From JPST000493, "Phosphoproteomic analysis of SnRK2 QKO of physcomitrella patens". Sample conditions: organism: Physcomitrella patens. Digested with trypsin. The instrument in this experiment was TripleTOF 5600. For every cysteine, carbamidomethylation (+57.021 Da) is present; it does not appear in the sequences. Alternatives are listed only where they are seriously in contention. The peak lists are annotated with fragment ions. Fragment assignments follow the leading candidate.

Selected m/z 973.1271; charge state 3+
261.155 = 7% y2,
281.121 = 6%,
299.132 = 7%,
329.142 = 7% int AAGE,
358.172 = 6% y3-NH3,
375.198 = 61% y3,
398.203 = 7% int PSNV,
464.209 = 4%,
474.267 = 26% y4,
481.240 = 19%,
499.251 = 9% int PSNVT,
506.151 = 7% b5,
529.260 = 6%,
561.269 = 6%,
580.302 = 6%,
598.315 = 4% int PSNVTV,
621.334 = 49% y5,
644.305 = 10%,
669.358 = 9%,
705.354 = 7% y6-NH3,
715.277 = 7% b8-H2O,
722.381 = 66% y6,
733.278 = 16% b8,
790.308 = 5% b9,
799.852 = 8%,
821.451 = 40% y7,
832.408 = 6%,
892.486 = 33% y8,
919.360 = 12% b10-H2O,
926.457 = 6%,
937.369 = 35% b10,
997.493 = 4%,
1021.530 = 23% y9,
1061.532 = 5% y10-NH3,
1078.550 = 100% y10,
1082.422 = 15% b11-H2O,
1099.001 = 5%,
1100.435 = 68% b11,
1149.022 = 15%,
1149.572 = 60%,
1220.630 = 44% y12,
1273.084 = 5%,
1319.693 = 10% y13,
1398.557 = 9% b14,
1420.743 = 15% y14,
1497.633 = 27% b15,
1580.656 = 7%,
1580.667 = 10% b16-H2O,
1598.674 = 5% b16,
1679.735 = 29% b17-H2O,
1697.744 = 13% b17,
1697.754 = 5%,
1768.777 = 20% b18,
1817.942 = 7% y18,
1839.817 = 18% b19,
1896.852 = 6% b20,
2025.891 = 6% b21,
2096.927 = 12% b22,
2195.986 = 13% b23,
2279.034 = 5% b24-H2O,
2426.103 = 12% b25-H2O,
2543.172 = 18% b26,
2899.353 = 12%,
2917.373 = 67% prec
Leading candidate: M[Oxidation]GADDGGLGFYPSNVTVAAGEAVTFVNNK 99%
Error: -0.2 ppm
Intensity explained: 82%
Cleavages seen: 19 of 28
Neutral mass: 2916.359 Da